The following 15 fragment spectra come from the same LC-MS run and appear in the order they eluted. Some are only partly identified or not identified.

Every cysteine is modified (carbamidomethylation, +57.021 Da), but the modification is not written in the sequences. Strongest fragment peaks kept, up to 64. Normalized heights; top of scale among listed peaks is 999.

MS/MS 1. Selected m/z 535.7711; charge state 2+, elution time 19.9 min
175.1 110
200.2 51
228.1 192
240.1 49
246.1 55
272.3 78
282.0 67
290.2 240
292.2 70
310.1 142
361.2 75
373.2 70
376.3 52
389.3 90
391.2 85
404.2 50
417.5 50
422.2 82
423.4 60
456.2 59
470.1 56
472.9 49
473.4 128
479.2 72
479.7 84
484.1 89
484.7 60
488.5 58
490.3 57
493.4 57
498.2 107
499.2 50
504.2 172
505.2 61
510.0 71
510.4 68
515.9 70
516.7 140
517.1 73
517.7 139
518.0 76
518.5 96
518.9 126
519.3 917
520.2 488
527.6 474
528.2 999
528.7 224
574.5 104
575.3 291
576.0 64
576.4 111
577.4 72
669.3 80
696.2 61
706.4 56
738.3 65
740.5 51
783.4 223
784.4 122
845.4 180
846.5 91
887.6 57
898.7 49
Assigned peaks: no ion series assigned
Candidates: unknown

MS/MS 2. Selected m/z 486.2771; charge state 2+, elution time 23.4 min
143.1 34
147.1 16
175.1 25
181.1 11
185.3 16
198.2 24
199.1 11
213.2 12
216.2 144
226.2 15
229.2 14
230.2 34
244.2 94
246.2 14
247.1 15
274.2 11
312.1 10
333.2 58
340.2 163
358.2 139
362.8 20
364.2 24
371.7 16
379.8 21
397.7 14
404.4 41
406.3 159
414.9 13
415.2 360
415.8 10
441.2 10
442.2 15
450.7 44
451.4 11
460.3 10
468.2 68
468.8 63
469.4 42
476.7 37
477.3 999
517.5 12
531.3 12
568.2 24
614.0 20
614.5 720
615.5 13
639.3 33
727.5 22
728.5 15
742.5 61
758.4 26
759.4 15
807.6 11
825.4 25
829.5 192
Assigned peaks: y7+ 758.4; y7++ 379.8; y8+ +A 829.5; y8++ 415.2; y9++ +A 450.7; b2+ +AA 143.1; b9+ 825.4; y8-H2O++ 406.3; precursor-H2O++ 477.3; y7+ M+1 759.4
Candidates:
1. AAANLDGLVK [0.85]
2. something unlisted [0.15]
PTMs: none; Precursor mass error: -5.2 ppm; Protein match: Thioredoxin domain-containing protein (AB1Y20_009091, A0AB34K0E3)

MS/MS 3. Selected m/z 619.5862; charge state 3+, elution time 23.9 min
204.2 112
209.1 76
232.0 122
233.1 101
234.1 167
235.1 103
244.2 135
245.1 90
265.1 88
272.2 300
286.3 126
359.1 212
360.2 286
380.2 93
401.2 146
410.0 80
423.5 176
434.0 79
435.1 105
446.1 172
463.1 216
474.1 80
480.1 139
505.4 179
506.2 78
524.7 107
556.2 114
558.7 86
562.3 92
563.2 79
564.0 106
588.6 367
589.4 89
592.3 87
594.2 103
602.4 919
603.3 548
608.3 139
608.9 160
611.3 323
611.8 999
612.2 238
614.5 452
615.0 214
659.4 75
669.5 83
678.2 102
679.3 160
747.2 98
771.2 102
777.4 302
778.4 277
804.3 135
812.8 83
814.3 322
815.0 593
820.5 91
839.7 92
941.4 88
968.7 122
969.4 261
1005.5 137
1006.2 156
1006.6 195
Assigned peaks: no ion series assigned
Candidates: no peptide assigned

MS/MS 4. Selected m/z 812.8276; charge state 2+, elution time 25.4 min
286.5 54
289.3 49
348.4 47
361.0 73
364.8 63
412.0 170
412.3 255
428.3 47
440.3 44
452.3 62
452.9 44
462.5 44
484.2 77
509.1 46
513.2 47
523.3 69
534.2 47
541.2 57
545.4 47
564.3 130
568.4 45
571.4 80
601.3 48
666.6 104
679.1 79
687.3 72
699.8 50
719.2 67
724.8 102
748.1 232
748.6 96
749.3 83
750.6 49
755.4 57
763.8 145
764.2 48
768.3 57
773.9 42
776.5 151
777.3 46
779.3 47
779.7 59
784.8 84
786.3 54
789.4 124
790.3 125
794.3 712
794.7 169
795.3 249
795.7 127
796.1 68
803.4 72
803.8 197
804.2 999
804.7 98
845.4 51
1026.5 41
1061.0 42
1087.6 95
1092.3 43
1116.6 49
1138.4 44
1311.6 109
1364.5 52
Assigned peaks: no ion series assigned
Candidates: unassigned

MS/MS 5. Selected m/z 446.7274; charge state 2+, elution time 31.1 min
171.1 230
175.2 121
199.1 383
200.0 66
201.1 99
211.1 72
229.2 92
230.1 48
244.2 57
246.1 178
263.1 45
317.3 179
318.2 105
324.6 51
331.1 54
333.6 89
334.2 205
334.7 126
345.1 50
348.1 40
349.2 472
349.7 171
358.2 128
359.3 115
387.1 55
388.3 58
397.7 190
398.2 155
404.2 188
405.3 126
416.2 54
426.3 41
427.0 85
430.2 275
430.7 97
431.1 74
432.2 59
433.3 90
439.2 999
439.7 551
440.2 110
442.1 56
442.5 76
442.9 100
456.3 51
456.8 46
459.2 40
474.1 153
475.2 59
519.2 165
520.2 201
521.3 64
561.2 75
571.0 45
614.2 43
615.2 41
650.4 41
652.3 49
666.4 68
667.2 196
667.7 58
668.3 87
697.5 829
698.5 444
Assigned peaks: no ion series assigned
Candidates: no reliable match

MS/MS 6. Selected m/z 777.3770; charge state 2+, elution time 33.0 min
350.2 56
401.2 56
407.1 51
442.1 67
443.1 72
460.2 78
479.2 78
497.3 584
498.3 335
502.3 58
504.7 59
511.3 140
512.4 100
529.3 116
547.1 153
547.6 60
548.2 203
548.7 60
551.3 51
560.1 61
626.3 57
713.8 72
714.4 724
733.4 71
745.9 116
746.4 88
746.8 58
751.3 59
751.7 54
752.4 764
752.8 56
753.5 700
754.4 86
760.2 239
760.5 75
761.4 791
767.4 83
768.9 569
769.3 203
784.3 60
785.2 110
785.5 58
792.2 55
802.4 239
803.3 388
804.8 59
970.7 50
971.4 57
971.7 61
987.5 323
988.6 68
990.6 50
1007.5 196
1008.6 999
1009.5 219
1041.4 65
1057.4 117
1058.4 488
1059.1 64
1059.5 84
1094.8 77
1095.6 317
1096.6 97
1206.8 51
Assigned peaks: no ion series assigned
Candidates: no peptide assigned

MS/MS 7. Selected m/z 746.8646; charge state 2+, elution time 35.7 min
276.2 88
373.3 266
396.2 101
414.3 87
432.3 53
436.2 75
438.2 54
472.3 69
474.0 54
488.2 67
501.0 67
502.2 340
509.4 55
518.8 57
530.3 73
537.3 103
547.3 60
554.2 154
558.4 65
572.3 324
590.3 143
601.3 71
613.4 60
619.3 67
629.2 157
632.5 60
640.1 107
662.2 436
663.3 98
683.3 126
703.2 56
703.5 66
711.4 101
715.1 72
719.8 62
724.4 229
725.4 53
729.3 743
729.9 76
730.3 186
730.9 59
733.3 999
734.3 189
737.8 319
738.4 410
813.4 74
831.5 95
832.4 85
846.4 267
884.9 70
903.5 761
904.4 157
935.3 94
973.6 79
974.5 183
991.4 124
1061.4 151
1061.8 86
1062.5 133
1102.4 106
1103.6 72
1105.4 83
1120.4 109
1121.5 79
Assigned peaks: no ion series assigned
Candidates: none found

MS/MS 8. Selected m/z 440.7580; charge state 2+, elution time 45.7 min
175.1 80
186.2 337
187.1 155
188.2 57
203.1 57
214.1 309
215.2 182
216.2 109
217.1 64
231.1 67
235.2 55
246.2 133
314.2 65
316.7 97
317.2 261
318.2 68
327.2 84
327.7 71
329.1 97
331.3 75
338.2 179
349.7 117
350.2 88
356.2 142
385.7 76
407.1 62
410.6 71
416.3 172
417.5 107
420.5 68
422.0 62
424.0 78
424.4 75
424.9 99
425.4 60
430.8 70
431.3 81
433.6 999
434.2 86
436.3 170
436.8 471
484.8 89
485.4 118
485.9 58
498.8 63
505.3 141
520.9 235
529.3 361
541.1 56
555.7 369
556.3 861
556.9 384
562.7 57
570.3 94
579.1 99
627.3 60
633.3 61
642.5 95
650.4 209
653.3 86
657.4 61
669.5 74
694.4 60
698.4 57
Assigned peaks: no ion series assigned
Candidates: unknown

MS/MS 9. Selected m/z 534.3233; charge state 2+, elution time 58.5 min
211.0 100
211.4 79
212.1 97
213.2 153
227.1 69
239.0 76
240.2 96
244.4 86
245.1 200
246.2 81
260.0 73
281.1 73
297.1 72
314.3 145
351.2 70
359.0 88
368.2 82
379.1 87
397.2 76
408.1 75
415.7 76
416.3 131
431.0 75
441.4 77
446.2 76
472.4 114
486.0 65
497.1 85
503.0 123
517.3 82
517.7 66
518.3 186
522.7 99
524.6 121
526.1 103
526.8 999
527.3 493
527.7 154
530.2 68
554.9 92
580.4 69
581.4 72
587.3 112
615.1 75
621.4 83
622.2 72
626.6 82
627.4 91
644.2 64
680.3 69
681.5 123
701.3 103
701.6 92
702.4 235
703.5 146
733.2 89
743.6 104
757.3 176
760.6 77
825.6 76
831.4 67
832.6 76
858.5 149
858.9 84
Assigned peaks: no ion series assigned
Candidates: not identified

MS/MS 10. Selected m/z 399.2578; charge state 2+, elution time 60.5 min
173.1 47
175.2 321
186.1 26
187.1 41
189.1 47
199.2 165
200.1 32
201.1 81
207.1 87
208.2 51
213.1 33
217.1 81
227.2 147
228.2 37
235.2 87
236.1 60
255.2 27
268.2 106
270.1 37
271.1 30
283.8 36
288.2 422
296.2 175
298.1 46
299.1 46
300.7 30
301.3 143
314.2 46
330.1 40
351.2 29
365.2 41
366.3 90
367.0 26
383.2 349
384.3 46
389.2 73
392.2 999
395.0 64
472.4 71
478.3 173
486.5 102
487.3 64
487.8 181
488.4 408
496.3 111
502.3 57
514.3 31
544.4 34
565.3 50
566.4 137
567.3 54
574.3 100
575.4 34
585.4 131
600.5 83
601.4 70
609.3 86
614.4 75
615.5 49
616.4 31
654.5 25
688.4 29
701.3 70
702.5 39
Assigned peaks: no ion series assigned
Candidates: none found

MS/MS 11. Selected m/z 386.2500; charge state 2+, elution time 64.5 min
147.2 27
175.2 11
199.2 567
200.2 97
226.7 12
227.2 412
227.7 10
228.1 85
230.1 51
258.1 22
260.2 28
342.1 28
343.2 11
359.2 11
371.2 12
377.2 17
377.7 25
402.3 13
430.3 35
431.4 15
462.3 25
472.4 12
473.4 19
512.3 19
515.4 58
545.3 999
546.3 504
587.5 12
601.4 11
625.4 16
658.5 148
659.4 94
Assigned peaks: y1+ +K 147.2; y2+ +L 260.2; y3+ +V 359.2; y4+ +A 430.3; y5+ +D 545.3; y6+ +L 658.5; b2+ +LL 227.2; b3+ +D 342.1; b5+ +AV 512.3; b6+ +L 625.4; a2+ 199.2
Candidates:
1. LLDAVLK [0.90]
PTMs: none; Precursor mass error: -6.1 ppm; Protein match: AMP-dependent synthetase/ligase domain-containing protein (AB1Y20_002949, A0AB34JAL9)

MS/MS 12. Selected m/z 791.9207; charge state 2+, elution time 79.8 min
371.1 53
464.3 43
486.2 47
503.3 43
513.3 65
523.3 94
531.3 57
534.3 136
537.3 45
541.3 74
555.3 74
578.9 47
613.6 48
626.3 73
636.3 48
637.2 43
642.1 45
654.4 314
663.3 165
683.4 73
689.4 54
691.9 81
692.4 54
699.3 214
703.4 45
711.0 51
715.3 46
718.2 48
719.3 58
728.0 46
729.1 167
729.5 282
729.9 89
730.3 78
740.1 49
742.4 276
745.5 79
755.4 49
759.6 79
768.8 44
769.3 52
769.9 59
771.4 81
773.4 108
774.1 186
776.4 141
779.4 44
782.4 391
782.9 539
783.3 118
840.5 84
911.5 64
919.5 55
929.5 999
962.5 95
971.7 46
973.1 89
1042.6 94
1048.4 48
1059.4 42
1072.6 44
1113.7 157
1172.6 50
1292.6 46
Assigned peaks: y4+ 503.3; y6+ +TV 703.4; y8+ +PE 929.5; y9+ +L 1042.6; y10+ +A 1113.7; y14++ 742.4; b6+ 541.3; b7+ +L 654.4; y4-NH3+ 486.2; y8-H2O+ 911.5; b6-H2O+ 523.3; b7-H2O+ 636.3; a6+ 513.3; precursor-H2O++ 782.9
Candidates:
1. VPGSEALPETVLSQR [0.90]
PTMs: none; Precursor mass error: -5.9 ppm

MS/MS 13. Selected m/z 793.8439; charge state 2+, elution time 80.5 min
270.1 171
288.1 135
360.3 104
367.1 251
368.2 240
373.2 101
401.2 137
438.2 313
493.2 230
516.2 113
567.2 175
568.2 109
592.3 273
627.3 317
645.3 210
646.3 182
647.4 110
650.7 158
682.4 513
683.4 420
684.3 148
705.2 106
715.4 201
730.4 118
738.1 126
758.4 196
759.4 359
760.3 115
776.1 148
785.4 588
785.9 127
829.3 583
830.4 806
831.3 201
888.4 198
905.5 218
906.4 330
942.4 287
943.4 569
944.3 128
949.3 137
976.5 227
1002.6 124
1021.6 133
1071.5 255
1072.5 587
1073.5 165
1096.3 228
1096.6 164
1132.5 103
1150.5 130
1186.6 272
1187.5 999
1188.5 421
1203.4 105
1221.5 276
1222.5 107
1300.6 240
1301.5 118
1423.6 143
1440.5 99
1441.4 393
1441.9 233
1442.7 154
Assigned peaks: no ion series assigned
Candidates: no reliable match

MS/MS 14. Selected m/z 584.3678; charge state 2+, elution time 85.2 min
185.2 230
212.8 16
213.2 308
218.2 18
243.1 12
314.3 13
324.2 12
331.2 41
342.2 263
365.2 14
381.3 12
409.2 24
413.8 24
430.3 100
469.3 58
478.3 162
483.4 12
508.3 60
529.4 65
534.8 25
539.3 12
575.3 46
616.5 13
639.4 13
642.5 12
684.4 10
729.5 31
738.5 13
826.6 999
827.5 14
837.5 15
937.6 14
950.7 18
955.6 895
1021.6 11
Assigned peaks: no ion series assigned
Candidates: not identified

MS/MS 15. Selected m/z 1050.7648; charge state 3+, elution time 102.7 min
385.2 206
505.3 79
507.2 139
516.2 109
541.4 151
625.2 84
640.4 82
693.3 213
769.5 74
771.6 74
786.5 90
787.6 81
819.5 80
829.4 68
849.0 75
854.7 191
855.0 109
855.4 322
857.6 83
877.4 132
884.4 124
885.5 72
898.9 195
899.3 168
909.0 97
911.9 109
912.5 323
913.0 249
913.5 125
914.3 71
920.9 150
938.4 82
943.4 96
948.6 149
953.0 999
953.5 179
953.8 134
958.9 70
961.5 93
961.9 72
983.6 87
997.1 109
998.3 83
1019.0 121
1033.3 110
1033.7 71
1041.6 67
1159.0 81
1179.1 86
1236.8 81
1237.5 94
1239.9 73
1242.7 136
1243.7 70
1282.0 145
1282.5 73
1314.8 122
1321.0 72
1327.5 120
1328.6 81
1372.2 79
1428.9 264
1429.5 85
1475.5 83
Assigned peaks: no ion series assigned
Candidates: unassigned

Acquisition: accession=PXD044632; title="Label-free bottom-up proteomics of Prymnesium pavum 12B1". The sample was prepared from Prymnesium parvum. Recorded for this sample: strain: 12B1; material: lyophilized cell pellet; extract: tryptic peptides (urea/SDS lysate). The proteins were cleaved with trypsin. Fragmentation by CID; spectra measured on Orbitrap Fusion. Fragments were measured at unit resolution, so match them within 0.5 m/z.